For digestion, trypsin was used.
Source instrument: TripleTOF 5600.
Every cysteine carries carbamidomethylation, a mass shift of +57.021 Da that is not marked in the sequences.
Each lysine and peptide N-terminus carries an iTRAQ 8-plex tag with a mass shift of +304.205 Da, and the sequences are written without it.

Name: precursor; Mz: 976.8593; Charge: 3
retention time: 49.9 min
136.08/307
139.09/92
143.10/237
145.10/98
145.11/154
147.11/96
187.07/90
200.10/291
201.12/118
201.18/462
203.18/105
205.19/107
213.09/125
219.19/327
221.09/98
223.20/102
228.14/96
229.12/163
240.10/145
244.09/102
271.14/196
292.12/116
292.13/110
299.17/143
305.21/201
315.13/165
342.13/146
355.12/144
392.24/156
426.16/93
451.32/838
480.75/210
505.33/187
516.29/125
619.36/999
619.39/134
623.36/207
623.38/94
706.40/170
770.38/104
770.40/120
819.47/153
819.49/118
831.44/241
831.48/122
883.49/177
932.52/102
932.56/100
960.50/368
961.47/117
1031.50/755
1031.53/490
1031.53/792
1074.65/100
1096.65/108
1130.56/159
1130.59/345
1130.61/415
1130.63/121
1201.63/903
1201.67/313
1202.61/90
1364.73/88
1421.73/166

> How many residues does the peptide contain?
23 residues.

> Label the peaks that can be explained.
  451.32 y(1) +K
  623.36 y(3) +GD
  770.40 y(4) +M(+15.99)
  883.49 y(5) +L
  392.24 b(1) +S
  505.33 b(2) +I
  619.36 b(3) +N
  831.44 b(5) +PD
  960.50 b(6) +E
  1031.53 b(7) +A
  1130.61 b(8) +V
  1201.63 b(9) +A
  1364.73 b(10) +Y
  1421.73 b(11) +G
  200.10 int QA
  213.09 int PD
  221.09 int YG
  228.14 int IN
  271.14 int QAA
  299.17 int AVQ
  342.13 int PDE
  136.08 imm. Y
  305.21 cleaved tag

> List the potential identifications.
SINPDEAVAYGAAVQAAILM(+15.99)GDK
Confidence: firm

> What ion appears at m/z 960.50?
At m/z 960.50: b(6), corresponding to the first 6 residues (SINPDE), charge 1+.

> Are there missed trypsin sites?
There are none.